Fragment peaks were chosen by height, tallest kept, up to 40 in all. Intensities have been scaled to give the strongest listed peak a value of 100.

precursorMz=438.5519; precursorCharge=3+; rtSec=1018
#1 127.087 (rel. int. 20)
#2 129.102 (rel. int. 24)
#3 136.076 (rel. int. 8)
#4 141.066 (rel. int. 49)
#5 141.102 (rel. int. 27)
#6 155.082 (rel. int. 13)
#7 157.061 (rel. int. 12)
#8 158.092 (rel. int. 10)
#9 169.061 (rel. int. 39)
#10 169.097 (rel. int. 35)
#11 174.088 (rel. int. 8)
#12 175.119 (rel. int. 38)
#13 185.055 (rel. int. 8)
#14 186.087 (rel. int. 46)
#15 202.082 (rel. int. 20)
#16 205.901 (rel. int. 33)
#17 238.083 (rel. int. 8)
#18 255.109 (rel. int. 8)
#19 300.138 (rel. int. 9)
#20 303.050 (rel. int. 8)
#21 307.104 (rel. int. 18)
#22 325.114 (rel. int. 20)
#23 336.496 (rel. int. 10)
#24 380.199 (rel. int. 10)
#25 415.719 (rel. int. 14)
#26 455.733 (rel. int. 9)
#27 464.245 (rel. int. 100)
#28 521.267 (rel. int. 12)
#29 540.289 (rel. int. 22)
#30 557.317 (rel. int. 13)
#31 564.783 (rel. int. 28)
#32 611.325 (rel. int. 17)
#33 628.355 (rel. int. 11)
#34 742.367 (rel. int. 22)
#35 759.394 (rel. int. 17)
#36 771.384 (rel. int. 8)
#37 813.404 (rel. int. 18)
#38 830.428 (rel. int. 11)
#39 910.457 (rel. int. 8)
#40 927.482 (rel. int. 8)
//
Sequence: ANSNPAMAPRER
Assignment confidence: secure
Elemental formula: C52H88N20O18S
Monoisotopic mass: 1312.6306 Da
Intensity explained: 70%
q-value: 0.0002
Taxon: Homo sapiens
Neutral mass: 1312.634 Da
Marked peaks:
141.102  PA-CO internal
158.092  a2
169.061  b2-NH3
169.097  PA internal
174.088  NS-CO internal
175.119  y1
186.087  b2
202.082  NS internal
255.109  b3-H2O
300.138  PAM internal
380.199  y6++
415.719  y7++
455.733  y8-NH3++
464.245  y8++
521.267  y9++
540.289  y4-NH3
557.317  y4
564.783  y10++
611.325  y5-NH3
628.355  y5
742.367  y6-NH3
759.394  y6
813.404  y7-NH3
830.428  y7
910.457  y8-NH3
927.482  y8

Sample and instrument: Biological source: Homo sapiens. Conditions of this sample: material: organoid conditioned medium; treatment: forskolin; dose: 10 µM; time: 24 h secretion after 5 days differentiation; extract: 10 kDa filtrate, endogenous peptides. Digestion enzyme: trypsin. Acquisition: HCD on Q Exactive HF.